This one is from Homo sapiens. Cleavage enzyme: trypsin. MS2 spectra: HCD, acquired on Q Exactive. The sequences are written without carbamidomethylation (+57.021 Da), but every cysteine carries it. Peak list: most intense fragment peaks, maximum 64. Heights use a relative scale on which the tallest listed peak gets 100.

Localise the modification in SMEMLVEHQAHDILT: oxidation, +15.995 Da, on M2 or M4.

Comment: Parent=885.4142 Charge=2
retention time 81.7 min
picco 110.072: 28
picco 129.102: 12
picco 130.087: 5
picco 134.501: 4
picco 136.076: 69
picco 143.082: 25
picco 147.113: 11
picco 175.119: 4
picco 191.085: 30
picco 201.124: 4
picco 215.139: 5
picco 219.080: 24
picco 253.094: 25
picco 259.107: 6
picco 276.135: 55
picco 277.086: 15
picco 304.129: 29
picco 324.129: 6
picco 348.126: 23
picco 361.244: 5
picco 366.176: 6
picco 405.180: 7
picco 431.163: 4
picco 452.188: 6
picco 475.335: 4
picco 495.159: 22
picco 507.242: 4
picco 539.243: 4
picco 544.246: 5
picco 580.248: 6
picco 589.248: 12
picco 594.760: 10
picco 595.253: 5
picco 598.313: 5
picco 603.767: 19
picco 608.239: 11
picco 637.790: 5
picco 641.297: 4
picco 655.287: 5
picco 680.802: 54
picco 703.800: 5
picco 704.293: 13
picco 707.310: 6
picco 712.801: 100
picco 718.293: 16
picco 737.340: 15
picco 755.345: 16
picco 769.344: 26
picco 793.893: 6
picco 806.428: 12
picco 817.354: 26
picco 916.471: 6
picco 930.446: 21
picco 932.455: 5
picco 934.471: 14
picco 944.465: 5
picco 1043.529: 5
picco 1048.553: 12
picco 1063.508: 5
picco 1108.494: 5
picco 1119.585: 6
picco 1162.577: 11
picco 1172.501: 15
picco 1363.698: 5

The modified residue is M4: SMEM(ox)LVEHQAHDILT. The modification must be on M4, not on M2, to fit b2+ at 219.080 and b3+ at 348.126.

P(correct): 0.99
Peaks accounted for:
110.07 Imm-H
191.09 a2+
215.14 y2-H2O+
219.08 b2+
324.13 internal AHD
348.13 b3+
366.18 internal VEH
431.16 b4-CH4SO+
452.19 internal QAHD
495.16 b4+
544.25 b5-CH4SO+
580.25 a5+
598.31 y5+
608.24 b5+
655.29 b11++
703.80 b12-H2O++
704.29 b12-NH3++
707.31 b6+
712.80 b12++
769.34 b13++
916.47 y8-H2O+
934.47 y8+
1063.51 y9+
1162.58 y10+
1172.50 b10+